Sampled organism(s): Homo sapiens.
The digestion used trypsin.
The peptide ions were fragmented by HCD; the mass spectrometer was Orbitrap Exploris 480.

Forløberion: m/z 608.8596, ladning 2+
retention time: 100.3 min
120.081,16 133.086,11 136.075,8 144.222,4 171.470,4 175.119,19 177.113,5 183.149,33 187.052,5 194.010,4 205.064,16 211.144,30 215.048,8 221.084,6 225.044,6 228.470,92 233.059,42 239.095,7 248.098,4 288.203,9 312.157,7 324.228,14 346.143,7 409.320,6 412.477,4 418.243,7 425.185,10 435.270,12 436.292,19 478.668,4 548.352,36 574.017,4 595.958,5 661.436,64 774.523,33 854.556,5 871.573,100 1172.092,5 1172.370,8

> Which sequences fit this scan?
ECLPLIIFLR - high

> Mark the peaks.
120.081 is imm. F, 175.119 is y1, 183.149 is LP-CO internal, 205.064 is a2, 211.144 is LP internal, 215.048 is b2-H2O, 233.059 is b2, 288.203 is y2, 324.228 is LPL internal, 346.143 is b3, 418.243 is y3-NH3, 425.185 is b4-H2O, 435.270 is y3, 436.292 is y7(2+), 548.352 is y4, 661.436 is y5, 774.523 is y6, 854.556 is y7-NH3, 871.573 is y7

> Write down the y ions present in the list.
y1, y2, y3, y4, y5, y6 and y7.